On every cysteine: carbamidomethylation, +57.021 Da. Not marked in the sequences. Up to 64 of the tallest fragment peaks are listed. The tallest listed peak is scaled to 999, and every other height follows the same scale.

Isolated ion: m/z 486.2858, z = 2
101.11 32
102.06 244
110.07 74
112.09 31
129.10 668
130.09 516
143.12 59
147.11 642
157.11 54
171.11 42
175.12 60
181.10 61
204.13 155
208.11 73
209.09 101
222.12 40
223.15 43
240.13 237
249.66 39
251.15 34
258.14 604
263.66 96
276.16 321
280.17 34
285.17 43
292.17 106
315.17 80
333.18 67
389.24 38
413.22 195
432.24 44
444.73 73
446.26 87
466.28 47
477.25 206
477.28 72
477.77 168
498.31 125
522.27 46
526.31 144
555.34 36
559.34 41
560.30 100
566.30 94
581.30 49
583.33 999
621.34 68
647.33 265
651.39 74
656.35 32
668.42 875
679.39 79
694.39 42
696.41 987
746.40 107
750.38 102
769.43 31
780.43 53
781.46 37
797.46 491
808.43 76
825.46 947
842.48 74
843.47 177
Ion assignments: 101.11 is immonium K; 102.06 is immonium E; 112.09 is immonium R-NH3; 129.10 is y1-H2O; 130.09 is y1-NH3; 143.12 is internal LG-CO; 147.11 is y1; 171.11 is internal LG; 258.14 is y2-H2O; 263.66 is b4 2+; 276.16 is y2; 285.17 is b2; 292.17 is b5 2+; 389.24 is y3; 413.22 is b3; 446.26 is y4; 477.28 is precursor-H2O 2+; 477.77 is precursor-NH3 2+; 498.31 is a4; 526.31 is b4; 555.34 is a5; 559.34 is y5; 566.30 is b5-NH3; 583.33 is b5; 668.42 is a6; 679.39 is b6-NH3; 696.41 is b6; 797.46 is a7; 808.43 is b7-NH3; 825.46 is b7
Peptide call: RQQLGIEK
Estimated probability: 99%
Chemical formula: C41H74N14O13
Calculated monoisotopic mass: 970.5560 Da
Bond coverage: 6 of 7
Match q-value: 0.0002
From protein: Large ribosomal subunit protein mL44 (MRPL44, Q9H9J2)
Location: 105-112
Taxon: Homo sapiens
Observed mass: 970.557 Da

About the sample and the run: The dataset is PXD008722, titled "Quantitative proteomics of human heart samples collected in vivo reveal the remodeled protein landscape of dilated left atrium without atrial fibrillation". In terms of species, the sample is from Homo sapiens. Experimental condition: material: right atrium biopsy; clinical group: mitral valve regurgitation; fraction: 7. Digestion was done with trypsin. MS instrument: Q Exactive | fragmentation: HCD.